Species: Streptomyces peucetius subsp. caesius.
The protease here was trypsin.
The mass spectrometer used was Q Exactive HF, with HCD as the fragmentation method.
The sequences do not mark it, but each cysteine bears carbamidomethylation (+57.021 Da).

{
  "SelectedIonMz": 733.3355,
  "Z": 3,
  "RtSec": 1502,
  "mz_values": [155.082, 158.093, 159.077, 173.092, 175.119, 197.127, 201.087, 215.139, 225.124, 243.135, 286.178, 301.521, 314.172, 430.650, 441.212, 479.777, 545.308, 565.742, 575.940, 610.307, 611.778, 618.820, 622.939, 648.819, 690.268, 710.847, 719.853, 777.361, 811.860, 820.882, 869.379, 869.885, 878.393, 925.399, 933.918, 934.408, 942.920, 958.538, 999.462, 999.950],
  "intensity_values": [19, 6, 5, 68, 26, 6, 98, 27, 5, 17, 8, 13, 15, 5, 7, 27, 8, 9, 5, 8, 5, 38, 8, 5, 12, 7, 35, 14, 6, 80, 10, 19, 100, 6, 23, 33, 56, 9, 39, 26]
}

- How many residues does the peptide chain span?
  Length: 18 residues.

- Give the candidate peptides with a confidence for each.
  AEIEN[Deamidated]SDSDYDREKLQER - 0.99

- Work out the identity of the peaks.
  [(878.393, "y14++"), (201.087, "b2"), (820.882, "y13++"), (173.092, "a2"), (942.920, "y15++"), (999.462, "y16++"), (618.820, "y9++"), (719.853, "y11++"), (934.408, "y15-NH3++"), (215.139, "int EI-CO"), (479.777, "y7++"), (175.119, "y1"), (933.918, "y15-H2O++"), (869.885, "y14-NH3++"), (243.135, "int EI"), (314.172, "b3"), (777.361, "y12++"), (690.268, "b12-NH3++"), (869.379, "y14-H2O++"), (958.538, "y7"), (286.178, "a3"), (545.308, "y4"), (610.307, "y9-NH3++"), (710.847, "y11-H2O++"), (158.093, "y1-NH3"), (225.124, "int EI-H2O")]

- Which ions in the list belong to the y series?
  y1, y4, y7, y9, y11, y12, y13, y14, y15 and y16.

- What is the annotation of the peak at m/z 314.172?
  It is b3 at m/z 314.172: the first 3 residues (AEI), charge 1+.

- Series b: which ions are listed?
  b2 and b3.

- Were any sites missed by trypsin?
  missed=2; after R12 and K14.